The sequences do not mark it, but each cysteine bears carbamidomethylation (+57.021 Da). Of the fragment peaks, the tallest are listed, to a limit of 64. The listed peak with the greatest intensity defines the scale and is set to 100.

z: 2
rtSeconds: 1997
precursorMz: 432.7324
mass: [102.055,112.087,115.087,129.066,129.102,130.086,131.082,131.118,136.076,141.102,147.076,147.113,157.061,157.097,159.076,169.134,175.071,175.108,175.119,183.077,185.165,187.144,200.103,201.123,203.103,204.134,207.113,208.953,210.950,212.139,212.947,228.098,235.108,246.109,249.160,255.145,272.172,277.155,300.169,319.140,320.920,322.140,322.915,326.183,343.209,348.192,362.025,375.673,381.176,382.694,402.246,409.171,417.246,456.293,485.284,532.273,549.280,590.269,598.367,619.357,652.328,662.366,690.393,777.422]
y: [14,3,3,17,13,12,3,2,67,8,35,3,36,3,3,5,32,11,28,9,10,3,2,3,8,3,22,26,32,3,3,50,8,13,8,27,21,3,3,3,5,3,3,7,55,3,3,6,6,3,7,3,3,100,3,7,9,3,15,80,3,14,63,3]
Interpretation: SSAYLAPR (99%)
Elemental formula: C38H61N11O12; Mass error: +0.2 ppm; Intensity explained: 71%; Cleavages seen: 7 of 7; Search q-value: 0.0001; Protein's organism: Mus musculus; Neutral mass: 863.450 Da; Order not shown by the fragments: none
Peak annotations: 112.087 [immonium R-NH3], 131.082 [internal SA-CO], 136.076 [immonium Y], 147.076 [a2], 157.061 [b2-H2O], 159.076 [internal SA], 175.071 [b2], 175.119 [y1], 207.113 [internal AY-CO], 228.098 [b3-H2O], 235.108 [internal AY], 246.109 [b3], 249.160 [internal YL-CO], 255.145 [y2-NH3], 272.172 [y2], 277.155 [internal YL], 322.140 [internal SAY], 326.183 [y3-NH3], 343.209 [y3], 348.192 [internal AYL], 381.176 [a4], 409.171 [b4], 456.293 [y4], 619.357 [y5], 690.393 [y6], 777.422 [y7]

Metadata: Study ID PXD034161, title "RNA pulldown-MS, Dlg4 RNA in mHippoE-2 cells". The sample originates from Mus musculus. The study seeks RNA-binding proteins that prefer m6A-modified RNA, using a biotinylated RNA bait from a known m6A site in the Dlg4 (PSD-95) mRNA 3'-UTR. Lysates of a mouse hippocampal cell line were pulled down with m6A-RNA, unmodified A-RNA or no RNA, and the eluates were compared by proteomics. Sample details: strain: mHippoE-2; material: hippocampal cell line lysate; extract: RNA pulldown, streptavidin-agarose, biotin elution. Digestion: trypsin. The measurements were made on Q Exactive HF.